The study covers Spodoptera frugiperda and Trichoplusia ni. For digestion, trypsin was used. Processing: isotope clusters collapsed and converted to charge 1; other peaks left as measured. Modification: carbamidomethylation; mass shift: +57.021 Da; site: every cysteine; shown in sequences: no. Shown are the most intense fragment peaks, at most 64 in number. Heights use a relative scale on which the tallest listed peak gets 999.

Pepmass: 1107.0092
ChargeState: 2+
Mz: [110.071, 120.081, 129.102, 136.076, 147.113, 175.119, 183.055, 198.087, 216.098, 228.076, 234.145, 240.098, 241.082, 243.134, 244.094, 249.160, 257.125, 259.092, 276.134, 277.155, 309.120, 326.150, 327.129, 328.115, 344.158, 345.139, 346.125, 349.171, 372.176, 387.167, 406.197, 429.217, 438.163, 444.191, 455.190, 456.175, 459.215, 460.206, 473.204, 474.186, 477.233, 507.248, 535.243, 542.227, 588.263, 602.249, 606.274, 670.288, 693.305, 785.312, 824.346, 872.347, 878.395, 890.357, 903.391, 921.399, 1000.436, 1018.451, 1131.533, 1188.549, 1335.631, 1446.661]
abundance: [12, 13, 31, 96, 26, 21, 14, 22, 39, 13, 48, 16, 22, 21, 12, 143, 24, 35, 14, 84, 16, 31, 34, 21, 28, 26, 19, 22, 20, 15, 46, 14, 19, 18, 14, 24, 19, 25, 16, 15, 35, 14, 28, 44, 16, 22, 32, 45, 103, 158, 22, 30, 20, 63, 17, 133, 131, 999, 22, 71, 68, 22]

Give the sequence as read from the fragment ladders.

The neutral mass calculated from the precursor m/z 1107.0092 and charge 2+ is 2212.004 Da.

Beginning at water plus a proton (19.018), read the y ions from the C-terminus:
y1 147.113: +128.095 = K
y2 234.145: +87.032 = S
y3 349.171: +115.026 = D
y4 477.233: +128.062 = Q
y5 606.274: +129.041 = E
y6 693.305: +87.031 = S
y7 824.346: +131.041 = M
y8 921.399: +97.053 = P
y9 1018.451: +97.052 = P
y10 1131.533: +113.082 = L/I
y11 1188.549: +57.016 = G
y12 1335.631: +147.082 = F
The gap from the last y ion to the whole peptide (MH+) is 877.38, which corresponds to a gap of unknown composition

b ladder (N-terminus first), start = proton (1.007):
b2 277.155: +276.148 = possibly L/I + Y
b3 406.197: +129.042 = E
b4 535.243: +129.046 = E
b? 878.395: +343.152 = a gap of unknown composition

Combined: [gap 276.148]EE[gap 343.152]FGLPPMSEQDSK. These steps give only the mass of each gap. Leu and Ile weigh the same, so both are written L.

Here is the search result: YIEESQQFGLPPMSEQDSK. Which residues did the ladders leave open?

276.148: YI, 276.147 by calculation
343.152: SQQ, 343.149 by calculation
Whole peptide: calculated 2211.999 Da, measured 2212.004.

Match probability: 0.99
Ion assignments: 120.081 = immonium F, 129.102 = y1-18, 136.076 = immonium Y, 147.113 = y1, 198.087 = int SQ-18, 216.098 = int SQ, 234.145 = y2, 241.082 = int EE-18, 243.134 = int IE, 244.094 = int QD, 249.160 = a2, 257.125 = int QQ, 259.092 = int EE, 276.134 = int QF, 277.155 = b2, 327.129 = int ESQ-18, 328.115 = int EES-18, 344.158 = int SQQ, 345.139 = int ESQ, 346.125 = int EES, 349.171 = y3, 372.176 = int IEE, 406.197 = b3, 460.206 = y4-17, 474.186 = int EESQ, 477.233 = y4, 507.248 = a4, 535.243 = b4, 542.227 = int PPMSE, 588.263 = y5-18, 606.274 = y5, 670.288 = int PPMSEQ, 693.305 = y6, 824.346 = y7, 878.395 = b7, 903.391 = y8-18, 921.399 = y8, 1000.436 = y9-18, 1018.451 = y9, 1131.533 = y10, 1188.549 = y11, 1335.631 = y12, 1446.661 = y13-17